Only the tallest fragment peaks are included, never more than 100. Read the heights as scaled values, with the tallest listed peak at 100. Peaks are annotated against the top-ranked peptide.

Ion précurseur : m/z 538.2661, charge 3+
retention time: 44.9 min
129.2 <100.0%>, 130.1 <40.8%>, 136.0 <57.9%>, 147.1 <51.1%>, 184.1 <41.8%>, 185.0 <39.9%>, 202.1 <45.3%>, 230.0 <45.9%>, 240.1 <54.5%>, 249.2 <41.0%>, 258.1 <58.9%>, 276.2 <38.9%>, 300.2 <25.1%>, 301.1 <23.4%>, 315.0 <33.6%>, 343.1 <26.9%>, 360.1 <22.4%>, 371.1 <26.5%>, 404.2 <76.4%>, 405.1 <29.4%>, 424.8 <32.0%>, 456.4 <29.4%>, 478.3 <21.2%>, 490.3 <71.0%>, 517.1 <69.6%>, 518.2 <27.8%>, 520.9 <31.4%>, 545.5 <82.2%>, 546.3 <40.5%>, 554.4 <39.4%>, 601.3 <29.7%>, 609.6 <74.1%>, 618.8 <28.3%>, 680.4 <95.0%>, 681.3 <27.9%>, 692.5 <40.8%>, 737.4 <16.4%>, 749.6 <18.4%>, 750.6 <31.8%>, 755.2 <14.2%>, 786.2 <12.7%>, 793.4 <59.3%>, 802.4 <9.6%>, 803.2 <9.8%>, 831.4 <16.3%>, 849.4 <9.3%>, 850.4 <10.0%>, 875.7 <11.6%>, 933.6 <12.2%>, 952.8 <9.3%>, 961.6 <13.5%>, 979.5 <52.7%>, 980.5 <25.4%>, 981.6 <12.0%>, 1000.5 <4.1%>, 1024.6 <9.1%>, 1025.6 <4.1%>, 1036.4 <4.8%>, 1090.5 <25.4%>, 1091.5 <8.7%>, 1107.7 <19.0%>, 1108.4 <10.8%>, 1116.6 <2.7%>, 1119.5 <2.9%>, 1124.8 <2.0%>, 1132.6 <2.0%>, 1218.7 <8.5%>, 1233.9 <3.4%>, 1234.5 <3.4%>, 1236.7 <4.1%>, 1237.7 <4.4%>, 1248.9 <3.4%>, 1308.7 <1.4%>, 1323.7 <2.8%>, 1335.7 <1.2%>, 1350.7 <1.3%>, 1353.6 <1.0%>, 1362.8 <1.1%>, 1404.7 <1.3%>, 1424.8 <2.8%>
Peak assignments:
  136.0 imm Y
  147.1 y1
  202.1 a2
  230.0 b2
  276.2 y2
  360.1 b3-NH3
  404.2 y3
  405.1 y3 isotope
  490.3 y8++
  554.4 y9++
  618.8 y10++
  680.4 y5
  681.3 y5 isotope
  692.5 y11++
  749.6 y12++
  793.4 y6
  803.2 b7-NH3
  979.5 y8
  980.5 y8 isotope
  1090.5 y9-NH3
  1091.5 y9-NH3 isotope
  1107.7 y9
  1236.7 y10
ID: NDFEQGELYLKEK
Confidence in the match: 99%
PTMs: none
Molecular formula: C72H109N17O25
Theoretical neutral mass: 1611.7781 Da
Matched intensity: 42%
Cleavages seen: 10 of 12
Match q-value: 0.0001
Protein: Serine beta-lactamase-like protein LACTB, mitochondrial (Lactb, Q9EP89)
Position in protein: 289-301
Precursor neutral mass: 1611.776 Da
Stretches of unproven order: G6-E7, Y9-L10

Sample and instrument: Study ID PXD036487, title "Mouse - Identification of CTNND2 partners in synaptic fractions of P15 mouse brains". Organism of origin: Mus musculus. Sample conditions: strain: Swiss; material: brain synaptic membrane fraction; time: postnatal day 15. The protease used was trypsin. Instrument: Orbitrap Fusion (fragmentation by HCD). Fragment m/z values are accurate only to about 0.5.